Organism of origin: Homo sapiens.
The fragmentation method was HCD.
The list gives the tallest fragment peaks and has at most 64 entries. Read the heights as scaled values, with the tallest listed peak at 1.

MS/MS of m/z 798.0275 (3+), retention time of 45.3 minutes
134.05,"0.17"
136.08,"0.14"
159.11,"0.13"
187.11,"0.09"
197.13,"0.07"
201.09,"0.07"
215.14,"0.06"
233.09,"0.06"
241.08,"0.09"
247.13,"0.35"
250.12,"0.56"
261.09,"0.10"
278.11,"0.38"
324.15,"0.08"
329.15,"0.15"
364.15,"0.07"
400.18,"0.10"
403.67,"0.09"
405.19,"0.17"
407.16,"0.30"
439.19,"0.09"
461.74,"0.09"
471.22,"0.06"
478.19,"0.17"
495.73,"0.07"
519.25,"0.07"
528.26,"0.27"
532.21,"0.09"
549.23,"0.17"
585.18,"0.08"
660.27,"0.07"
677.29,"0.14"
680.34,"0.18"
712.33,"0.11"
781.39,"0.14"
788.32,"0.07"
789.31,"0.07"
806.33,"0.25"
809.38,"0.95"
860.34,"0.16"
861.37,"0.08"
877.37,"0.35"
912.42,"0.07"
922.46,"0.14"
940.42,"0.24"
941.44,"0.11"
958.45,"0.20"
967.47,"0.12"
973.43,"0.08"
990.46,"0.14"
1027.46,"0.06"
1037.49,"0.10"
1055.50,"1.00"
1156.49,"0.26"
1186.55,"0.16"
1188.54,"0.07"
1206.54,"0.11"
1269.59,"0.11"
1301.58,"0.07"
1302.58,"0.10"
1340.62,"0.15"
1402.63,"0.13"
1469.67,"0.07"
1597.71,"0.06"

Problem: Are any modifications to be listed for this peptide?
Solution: No, nothing to report.

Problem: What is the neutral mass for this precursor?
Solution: Mass (neutral) 2391.061 Da, computed as (m/z − 1.00728) × 3.

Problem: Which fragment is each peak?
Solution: 134.05 y1, 136.08 Imm-Y, 197.13 int(LT-H2O), 201.09 int(EA), 215.14 int(LT), 247.13 y2, 250.12 a2, 261.09 b2-NH3, 278.11 b2, 329.15 int(AQE), 364.15 int(YEA), 400.18 int(EAAQ), 407.16 b3, 471.22 y8-NH3²⁺, 478.19 b4, 519.25 y9-H2O²⁺, 528.26 y9²⁺, 532.21 b5-NH3, 549.23 b5, 660.27 b6-NH3, 677.29 b6, 680.34 int(PPRAEE), 712.33 int(PRAEEE), 788.32 b7-H2O, 789.31 b7-NH3, 806.33 b7, 860.34 b8-NH3, 877.37 b8, 940.42 y8-H2O, 958.45 y8, 973.43 b9-NH3, 990.46 b9, 1037.49 y9-H2O, 1055.50 y9, 1186.55 y10, 1206.54 b11, 1301.58 y11, 1302.58 y11 isotope, 1402.63 y12

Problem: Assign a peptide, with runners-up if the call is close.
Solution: NYEAAQEALTDMPPRAEEELD
Certainty: 99%

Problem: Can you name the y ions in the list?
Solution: y1, y2, y8, y9, y10, y11 and y12.

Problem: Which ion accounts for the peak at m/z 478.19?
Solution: The annotation at m/z 478.19 is b4, which stands for the first 4 residues (NYEA), charge 1+.

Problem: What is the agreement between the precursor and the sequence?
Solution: That is an error of +2.9 ppm, since the calculated m/z is 798.0252.